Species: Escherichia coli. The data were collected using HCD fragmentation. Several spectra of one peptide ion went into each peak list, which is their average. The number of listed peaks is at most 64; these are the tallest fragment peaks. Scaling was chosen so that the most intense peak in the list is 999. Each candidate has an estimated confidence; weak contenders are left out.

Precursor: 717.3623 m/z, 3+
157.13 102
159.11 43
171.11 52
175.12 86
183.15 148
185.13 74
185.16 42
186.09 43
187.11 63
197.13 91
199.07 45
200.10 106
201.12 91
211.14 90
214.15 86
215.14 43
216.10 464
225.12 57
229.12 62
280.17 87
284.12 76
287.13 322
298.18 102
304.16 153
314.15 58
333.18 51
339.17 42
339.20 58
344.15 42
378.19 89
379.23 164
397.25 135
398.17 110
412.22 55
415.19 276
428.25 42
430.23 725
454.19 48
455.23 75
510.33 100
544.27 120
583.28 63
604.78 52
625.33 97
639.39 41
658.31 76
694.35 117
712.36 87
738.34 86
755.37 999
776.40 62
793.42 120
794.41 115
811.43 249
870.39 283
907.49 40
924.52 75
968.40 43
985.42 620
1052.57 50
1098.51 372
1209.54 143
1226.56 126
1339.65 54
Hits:
1. TNAQPISVIQIDDPNNPGEK, probability 99%
Modifications: none
Theoretical neutral mass: 2149.0651 Da
Share of listed intensity explained: 85%
From protein: Uncharacterized protein YebY (yebY, P64506)
Matched peaks: 159.11 -> int(SV-CO); 183.15 -> int(PI-CO); 186.09 -> int(NA); 187.11 -> int(SV); 199.07 -> b(2)-NH3; 200.10 -> int(AQ); 201.12 -> int(IS); 211.14 -> int(PI); 216.10 -> b(2); 229.12 -> int(ID); 280.17 -> int(PIS-H2O); 284.12 -> int(PGE); 287.13 -> b(3); 298.18 -> int(PIS); 314.15 -> int(NAQ); 333.18 -> y(3); 339.20 -> int(QPI); 344.15 -> int(IDD); 378.19 -> y(7)++; 397.25 -> int(PISV); 398.17 -> b(4)-NH3; 412.22 -> y(4)-H2O; 415.19 -> b(4); 428.25 -> int(SVIQ); 430.23 -> y(4); 510.33 -> int(PISVI); 544.27 -> y(5); 604.78 -> y(11)-H2O++; 625.33 -> b(6); 658.31 -> y(6); 694.35 -> b(7)-H2O; 712.36 -> b(7); 738.34 -> y(7)-NH3; 755.37 -> y(7); 793.42 -> b(8)-H2O; 794.41 -> b(8)-NH3; 811.43 -> b(8); 870.39 -> y(8); 907.49 -> b(9)-NH3; 924.52 -> b(9); 968.40 -> y(9)-NH3; 985.42 -> y(9); 1052.57 -> b(10); 1098.51 -> y(10); 1209.54 -> y(11)-NH3; 1226.56 -> y(11); 1339.65 -> y(12)